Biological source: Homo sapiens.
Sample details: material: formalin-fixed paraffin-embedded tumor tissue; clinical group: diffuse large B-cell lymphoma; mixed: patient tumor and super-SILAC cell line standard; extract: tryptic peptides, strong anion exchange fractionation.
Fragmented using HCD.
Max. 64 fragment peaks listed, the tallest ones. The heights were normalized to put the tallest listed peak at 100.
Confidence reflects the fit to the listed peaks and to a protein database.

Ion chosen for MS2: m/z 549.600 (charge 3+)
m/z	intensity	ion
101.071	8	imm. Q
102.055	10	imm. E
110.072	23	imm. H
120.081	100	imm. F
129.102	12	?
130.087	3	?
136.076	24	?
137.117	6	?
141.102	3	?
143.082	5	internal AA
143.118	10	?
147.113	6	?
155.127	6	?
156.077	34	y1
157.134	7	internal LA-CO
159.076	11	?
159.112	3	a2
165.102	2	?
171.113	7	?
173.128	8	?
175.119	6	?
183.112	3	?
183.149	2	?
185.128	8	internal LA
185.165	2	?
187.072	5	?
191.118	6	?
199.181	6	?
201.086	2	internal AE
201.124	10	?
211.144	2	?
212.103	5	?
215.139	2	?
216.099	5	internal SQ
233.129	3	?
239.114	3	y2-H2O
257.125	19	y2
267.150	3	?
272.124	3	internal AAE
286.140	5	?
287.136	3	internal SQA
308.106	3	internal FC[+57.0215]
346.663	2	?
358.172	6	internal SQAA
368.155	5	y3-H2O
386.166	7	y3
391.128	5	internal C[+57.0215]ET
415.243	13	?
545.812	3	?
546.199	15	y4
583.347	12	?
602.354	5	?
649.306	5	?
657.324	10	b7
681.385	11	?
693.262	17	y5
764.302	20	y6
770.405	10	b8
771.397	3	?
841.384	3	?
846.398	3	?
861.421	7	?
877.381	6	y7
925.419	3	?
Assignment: VSQAAAELLAFC[+57.0215]ETH 99%
Modified residues: carbamidomethylation on C12; Chemical formula: C71H111N19O24S; Monoisotopic mass: 1645.7770 Da; Protein match: Guanine nucleotide-binding protein G(I)/G(S)/G(O) subunit gamma-8 (GNG8, Q9UK08); Location: 29-43; Taxon: Homo sapiens; Neutral mass: 1645.778 Da; Order not shown by the fragments: V1-E7